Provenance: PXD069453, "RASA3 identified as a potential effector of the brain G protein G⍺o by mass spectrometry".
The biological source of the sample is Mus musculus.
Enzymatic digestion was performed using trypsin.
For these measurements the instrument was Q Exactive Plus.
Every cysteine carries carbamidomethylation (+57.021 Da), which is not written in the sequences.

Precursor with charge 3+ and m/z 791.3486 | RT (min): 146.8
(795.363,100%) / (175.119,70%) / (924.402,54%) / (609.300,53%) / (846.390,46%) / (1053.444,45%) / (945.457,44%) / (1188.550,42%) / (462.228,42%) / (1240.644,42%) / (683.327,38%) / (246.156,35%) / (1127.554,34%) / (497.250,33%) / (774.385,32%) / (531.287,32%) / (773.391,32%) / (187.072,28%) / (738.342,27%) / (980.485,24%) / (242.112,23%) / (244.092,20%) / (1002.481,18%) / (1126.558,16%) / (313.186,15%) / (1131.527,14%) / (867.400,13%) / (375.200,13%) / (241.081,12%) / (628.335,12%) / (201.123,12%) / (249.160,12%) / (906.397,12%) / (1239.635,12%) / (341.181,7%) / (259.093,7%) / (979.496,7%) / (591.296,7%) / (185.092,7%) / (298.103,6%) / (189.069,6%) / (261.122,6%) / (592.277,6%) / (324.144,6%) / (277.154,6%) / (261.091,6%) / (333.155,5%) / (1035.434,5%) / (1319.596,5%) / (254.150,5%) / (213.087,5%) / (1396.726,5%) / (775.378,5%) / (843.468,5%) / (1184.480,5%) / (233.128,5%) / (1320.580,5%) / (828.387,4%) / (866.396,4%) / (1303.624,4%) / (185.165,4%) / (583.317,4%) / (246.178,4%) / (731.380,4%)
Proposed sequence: [+42.0106]-AFVHWYVGEGMEEGEFSEAR
Estimated confidence: fair, 80%
Precursor neutral mass: 2371.024 Da
Peak identities: y1 (175.119), internal GE (187.072), internal GM (189.069), a2 (233.128), internal EE-H2O (241.081), internal GEG (244.092), y2 (246.156), internal EE (259.093), internal ME (261.091), b2 (261.122), internal HW (324.144), y3 (375.200), y4 (462.228), b4 (497.250), y5-H2O (591.296), y5-NH3 (592.277), y5 (609.300), b5 (683.327), y6 (738.342), y7 (795.363), b6-H2O (828.387), b6 (846.390), y8-H2O (906.397), y8 (924.402), b7 (945.457), b8 (1002.481), y9-H2O (1035.434), y9 (1053.444), b9 (1131.527), y10 (1184.480), b10 (1188.550), b11 (1319.596)